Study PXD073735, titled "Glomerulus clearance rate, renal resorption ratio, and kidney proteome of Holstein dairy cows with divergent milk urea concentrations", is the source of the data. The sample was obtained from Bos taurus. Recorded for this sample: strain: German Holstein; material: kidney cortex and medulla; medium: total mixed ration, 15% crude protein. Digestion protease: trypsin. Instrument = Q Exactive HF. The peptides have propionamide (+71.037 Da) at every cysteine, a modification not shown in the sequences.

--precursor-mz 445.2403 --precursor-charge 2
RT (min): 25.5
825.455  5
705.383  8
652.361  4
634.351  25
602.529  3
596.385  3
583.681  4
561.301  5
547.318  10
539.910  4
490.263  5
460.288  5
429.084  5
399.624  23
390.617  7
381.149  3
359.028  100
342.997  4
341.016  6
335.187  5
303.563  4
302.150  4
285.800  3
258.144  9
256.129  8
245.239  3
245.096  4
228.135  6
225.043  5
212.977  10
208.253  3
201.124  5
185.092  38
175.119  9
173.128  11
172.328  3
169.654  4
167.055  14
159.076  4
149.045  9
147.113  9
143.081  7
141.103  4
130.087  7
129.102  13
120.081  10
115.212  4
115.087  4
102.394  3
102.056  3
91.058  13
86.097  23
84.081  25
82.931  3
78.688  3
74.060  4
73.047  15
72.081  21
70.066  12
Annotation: Imm-V = 72.081, y1 = 175.119, b2 = 185.092, a3 = 228.135, b3 = 256.129, y4 = 460.288, y5 = 547.318, y6 = 634.351, y7 = 705.383
ID: (ac)-AAASSSVVR [99%]
Elemental formula: C36H64N12O14 | Monoisotopic mass: 888.4665 Da | Precursor error: -0.5 ppm | Share of listed intensity explained: 22% | Bonds covered: 5 of 8 | From protein: RAB7A interacting MON1-CCZ1 complex subunit 1 (RIMOC1, E1BBG4) | Measured neutral mass: 888.466 Da | Residues whose order the peaks leave open: A1-A2, S6-V8